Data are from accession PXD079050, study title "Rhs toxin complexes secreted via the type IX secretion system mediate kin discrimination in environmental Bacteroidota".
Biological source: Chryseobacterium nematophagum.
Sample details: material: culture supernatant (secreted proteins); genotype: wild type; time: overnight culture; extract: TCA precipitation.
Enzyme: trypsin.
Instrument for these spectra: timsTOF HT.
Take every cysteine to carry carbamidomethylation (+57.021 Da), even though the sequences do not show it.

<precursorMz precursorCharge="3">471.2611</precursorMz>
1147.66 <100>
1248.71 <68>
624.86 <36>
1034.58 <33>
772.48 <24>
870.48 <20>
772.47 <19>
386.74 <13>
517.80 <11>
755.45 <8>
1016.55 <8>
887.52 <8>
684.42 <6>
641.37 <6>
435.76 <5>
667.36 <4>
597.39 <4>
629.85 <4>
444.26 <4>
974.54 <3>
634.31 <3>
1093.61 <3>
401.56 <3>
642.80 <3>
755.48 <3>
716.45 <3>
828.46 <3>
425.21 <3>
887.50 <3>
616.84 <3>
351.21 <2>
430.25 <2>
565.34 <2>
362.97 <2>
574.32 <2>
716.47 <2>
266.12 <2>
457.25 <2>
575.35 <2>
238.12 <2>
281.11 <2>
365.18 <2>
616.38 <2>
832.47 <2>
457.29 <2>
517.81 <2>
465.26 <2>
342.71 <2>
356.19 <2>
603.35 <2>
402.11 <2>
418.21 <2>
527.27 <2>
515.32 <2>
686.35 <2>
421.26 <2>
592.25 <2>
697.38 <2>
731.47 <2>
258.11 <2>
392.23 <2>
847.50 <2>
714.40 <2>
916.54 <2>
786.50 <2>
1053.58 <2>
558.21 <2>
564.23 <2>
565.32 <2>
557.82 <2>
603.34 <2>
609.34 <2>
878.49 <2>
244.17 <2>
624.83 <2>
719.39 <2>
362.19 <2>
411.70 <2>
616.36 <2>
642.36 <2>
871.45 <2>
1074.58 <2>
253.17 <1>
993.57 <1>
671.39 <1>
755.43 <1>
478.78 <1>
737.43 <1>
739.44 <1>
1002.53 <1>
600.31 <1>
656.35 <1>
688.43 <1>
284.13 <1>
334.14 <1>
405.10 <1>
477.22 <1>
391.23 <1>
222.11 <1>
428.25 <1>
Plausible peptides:
1. YTLFDASGRLLR [90%]
Mods: none
Molecular formula: C64H102N18O18
Calculated monoisotopic mass: 1410.7619 Da
Precursor mass error: -0.3 ppm
Bond coverage: 5 of 11
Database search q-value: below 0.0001
Precursor neutral mass: 1410.761 Da
Marked peaks:
- 772.48: y7
- 386.74: y7++
- 887.50: y8
- 444.26: y8++
- 1034.58: y9
- 517.80: y9++
- 1147.66: y10
- 1248.71: y11
- 624.86: y11++
- 597.39: y5-NH3
- 684.42: y6-NH3
- 342.71: y6-NH3++
- 755.45: y7-NH3
- 870.48: y8-NH3
- 1016.55: y9-H2O
- 565.32: y10-H2O++
- 465.26: precursor-H2O+++
- 334.14: int. FDA